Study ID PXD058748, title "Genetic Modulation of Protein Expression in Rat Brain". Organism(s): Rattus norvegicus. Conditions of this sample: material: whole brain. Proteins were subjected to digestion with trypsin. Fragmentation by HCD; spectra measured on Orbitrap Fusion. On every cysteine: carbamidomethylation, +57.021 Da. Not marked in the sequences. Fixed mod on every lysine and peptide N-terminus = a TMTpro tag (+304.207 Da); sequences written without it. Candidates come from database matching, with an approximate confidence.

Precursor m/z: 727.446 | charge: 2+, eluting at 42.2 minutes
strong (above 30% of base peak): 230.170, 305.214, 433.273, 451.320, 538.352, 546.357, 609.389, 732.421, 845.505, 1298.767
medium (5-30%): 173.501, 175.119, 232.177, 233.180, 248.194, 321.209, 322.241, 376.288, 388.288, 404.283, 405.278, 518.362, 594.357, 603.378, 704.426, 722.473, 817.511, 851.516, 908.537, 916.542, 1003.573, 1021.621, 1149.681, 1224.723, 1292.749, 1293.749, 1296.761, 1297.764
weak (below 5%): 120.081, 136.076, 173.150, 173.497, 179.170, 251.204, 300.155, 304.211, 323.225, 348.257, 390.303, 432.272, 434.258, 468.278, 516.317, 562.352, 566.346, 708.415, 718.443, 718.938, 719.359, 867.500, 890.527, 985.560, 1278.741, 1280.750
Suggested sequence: QLGELASK - about even, 55%; LQGELASK - less likely, 20%
The order of two neighbouring residues is in doubt.
Matched peaks (top candidate):
| m/z | ion |
|---|---|
| 451.320 | y1 |
| 538.352 | y2 |
| 609.389 | y3 |
| 722.473 | y4 |
| 851.516 | y5 |
| 908.537 | y6 |
| 1021.621 | y7 |
| 433.273 | b1 |
| 546.357 | b2 |
| 603.378 | b3 |
| 732.421 | b4 |
| 845.505 | b5 |
| 916.542 | b6 |
| 1003.573 | b7 |
| 890.527 | y6-H2O |
| 985.560 | b7-H2O |
| 405.278 | a1 |
| 518.362 | a2 |
| 704.426 | a4 |
| 817.511 | a5 |
| 718.443 | parent-H2O²⁺ |
| 718.938 | parent-NH3²⁺ |
| 300.155 | internal-LGE |
| 305.214 | intact tag |